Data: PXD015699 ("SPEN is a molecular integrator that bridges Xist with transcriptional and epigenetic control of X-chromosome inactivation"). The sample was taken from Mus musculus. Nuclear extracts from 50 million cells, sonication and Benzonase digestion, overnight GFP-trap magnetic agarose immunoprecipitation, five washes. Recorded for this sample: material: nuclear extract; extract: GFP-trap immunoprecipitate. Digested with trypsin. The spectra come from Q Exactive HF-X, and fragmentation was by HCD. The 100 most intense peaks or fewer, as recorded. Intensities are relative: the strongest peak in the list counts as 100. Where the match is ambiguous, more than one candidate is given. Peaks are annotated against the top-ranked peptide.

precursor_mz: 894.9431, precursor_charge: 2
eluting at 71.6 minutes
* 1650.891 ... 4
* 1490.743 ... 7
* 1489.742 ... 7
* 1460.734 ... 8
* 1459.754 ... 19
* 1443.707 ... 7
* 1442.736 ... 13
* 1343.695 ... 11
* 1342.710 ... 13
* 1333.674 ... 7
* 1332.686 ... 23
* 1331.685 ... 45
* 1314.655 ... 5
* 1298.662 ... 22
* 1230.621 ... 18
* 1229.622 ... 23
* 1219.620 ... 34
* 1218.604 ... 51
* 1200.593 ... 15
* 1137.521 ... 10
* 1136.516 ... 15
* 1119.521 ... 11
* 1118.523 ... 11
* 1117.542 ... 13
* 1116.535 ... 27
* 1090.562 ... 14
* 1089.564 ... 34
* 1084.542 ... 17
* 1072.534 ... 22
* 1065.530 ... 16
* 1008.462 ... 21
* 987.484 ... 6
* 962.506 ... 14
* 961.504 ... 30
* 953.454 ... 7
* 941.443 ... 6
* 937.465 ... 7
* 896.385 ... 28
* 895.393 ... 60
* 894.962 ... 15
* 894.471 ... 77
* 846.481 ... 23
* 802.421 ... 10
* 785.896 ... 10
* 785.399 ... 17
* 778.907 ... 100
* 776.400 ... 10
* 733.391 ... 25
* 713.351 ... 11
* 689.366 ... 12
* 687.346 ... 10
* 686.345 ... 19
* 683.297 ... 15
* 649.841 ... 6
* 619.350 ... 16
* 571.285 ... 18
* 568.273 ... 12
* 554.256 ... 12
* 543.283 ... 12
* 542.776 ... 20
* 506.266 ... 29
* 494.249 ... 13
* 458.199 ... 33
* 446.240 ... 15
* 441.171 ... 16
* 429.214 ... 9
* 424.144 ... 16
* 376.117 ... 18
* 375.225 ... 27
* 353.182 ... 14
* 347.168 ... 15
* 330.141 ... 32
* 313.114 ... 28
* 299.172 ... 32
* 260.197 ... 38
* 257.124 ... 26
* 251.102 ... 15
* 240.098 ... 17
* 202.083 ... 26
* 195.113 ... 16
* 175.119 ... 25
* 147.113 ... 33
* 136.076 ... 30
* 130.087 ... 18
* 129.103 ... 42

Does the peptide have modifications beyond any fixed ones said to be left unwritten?
None to report.

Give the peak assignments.
147.113: y1 +K
260.197: y2 +I
375.225: y3 +D
506.266: y4 +M
619.350: y5 +L
733.391: y6 +N
846.481: y7 +L
961.504: y8 +D
1089.564: y9 +Q
1218.604: y10 +E
1331.685: y11 +L
1459.754: y12 +Q
202.083: b2 +SN
330.141: b3 +Q
458.199: b4 +Q
571.285: b5 +L
129.103: y1-18
130.087: y1-17
1072.534: y9-17
1200.593: y10-18
1314.655: y11-17
785.399: y13-18(2+)
313.114: b3-17
441.171: b4-17
554.256: b5-17
683.297: b6-17
257.124: QQ internal
785.896: y13-18(2+)+i
962.506: y8+i
1090.562: y9+i
1332.686: y11+i

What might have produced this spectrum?
SNQQLEQDLNLMDIK [very high, 99%]